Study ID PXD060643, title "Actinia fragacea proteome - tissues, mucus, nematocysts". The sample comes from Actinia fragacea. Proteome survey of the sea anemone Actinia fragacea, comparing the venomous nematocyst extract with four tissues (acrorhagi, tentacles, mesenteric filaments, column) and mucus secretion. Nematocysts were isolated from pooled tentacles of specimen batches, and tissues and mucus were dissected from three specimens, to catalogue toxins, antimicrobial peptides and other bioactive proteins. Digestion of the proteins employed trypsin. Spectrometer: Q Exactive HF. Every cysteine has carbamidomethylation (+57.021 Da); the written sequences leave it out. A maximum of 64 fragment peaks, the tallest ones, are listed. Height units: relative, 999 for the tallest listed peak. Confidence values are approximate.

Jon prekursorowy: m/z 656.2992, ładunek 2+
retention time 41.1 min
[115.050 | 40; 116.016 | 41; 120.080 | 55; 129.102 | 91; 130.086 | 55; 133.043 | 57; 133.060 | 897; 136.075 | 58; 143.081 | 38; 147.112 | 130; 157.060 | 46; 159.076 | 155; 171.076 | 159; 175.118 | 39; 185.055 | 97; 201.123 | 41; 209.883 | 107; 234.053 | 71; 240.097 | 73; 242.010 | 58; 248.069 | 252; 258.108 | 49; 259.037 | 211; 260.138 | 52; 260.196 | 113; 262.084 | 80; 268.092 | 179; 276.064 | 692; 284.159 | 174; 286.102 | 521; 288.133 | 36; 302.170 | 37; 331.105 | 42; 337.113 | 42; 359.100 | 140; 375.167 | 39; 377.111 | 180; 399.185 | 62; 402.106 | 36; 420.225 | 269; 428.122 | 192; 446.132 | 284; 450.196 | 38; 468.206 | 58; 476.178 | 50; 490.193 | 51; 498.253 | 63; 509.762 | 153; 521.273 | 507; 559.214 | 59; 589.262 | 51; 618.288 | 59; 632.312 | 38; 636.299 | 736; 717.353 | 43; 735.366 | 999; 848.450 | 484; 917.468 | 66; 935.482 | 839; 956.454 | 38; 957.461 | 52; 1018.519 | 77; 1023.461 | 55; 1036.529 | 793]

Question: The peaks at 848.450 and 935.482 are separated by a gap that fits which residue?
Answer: Peak-to-peak difference 87.032; matches serine (S), residue mass 87.032.

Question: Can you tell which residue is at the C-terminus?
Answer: Lysine (K).

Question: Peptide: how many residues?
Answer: The peptide has 11 residues.

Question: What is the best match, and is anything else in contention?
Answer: DCTSLVDTCLK (0.99)

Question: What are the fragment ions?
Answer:
mz,ion
147.112,y1
260.196,y2
420.225,y3
521.273,y4
636.299,y5
735.366,y6
848.450,y7
935.482,y8
1036.529,y9
276.064,b2
377.111,b3
129.102,y1-H2O
130.086,y1-NH3
618.288,y5-H2O
717.353,y6-H2O
917.468,y8-H2O
1018.519,y9-H2O
509.762,y9-H2O²⁺
359.100,b3-H2O
446.132,b4-H2O
559.214,b5-H2O
248.069,a2
201.123,int SL
262.084,int CT
284.159,int TSL-H2O
302.170,int TSL
375.167,int TCL
476.178,int VDTC
490.193,int DTCL
133.043,C(cam) immonium

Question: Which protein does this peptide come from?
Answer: CD59 glycoprotein-like (LOC116291007, A0A6P8HMV9, Actinia tenebrosa), residues 39 to 49.

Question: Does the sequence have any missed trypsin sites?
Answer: Count: 0.

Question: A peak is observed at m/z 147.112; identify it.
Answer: m/z 147.112 is assigned as y1, that is, the last residue (K), charge 1+.

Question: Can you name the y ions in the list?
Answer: y1, y2, y3, y4, y5, y6, y7, y8 and y9.